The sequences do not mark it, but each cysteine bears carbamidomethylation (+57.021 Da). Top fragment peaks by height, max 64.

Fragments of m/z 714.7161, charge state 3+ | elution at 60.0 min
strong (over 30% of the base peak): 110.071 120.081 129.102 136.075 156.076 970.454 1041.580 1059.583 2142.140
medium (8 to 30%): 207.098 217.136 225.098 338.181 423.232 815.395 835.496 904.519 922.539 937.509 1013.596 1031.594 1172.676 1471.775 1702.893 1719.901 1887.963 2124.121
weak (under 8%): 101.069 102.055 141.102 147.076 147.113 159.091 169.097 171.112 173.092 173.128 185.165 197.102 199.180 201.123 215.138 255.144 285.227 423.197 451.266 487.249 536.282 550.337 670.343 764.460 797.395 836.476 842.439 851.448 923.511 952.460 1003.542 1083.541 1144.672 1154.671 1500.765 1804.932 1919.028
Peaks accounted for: 156.076 -> y1 +H, 255.144 -> y2 +V, 423.232 -> y4 +PA, 970.454 -> y9, 1083.541 -> y10 +L, 1804.932 -> y17, 225.098 -> b2 +HS, 338.181 -> b3 +L, 451.266 -> b4 +L, 550.337 -> b5 +V, 764.460 -> b7 +TL, 835.496 -> b8 +A, 922.539 -> b9 +S, 1059.583 -> b10 +H, 1172.676 -> b11 +L, 1471.775 -> b14 +PSD, 1719.901 -> b16 +FT, 1887.963 -> b18 +PA, 952.460 -> y9-H2O, 217.136 -> b4-H2O²⁺, 904.519 -> b9-H2O, 1041.580 -> b10-H2O, 1154.671 -> b11-H2O, 851.448 -> b16-H2O²⁺, 197.102 -> a2, 1031.594 -> a10, 1144.672 -> a11, 141.102 -> internal PA-CO, 169.097 -> internal PA, 171.112 -> internal AV, 173.128 -> internal SL-CO, 201.123 -> internal SL, 215.138 -> internal TL, 110.071 -> immonium H, 120.081 -> immonium F
Possible identities:
#1 HSLLVTLASHLPSDFTPAVH	0.99
Modified residues: none
Molecular formula: C98H152N26O28
Precursor error: -0.2 ppm
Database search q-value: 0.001
Observed mass: 2141.126 Da

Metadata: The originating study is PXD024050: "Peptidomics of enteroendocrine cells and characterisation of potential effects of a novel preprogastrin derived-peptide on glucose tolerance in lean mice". This one is from Mus musculus. Protease: none. What were the spectra measured on? Q Exactive.